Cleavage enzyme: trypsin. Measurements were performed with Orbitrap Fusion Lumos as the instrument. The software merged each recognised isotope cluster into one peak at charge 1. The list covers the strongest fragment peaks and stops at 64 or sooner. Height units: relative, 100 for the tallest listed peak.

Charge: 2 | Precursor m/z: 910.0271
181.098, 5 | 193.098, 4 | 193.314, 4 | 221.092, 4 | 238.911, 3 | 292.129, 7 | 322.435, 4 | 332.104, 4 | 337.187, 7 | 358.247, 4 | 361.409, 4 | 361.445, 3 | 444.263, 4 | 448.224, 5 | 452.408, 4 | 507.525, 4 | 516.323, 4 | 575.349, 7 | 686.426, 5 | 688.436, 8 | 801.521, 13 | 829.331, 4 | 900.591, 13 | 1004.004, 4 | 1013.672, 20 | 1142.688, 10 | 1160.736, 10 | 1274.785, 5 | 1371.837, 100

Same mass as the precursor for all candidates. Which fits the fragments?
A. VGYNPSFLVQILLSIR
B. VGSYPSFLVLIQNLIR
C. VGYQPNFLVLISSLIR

C

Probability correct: 99%
Identified fragments: internal GY-CO at 193.098, internal GY at 221.092, internal YQ at 292.129, b(4) at 448.224, y(5) at 575.349, y(12)++ at 686.426, y(6) at 688.436, y(7) at 801.521, y(8) at 900.591, y(9) at 1013.672, y(10) at 1160.736, y(11) at 1274.785, y(12) at 1371.837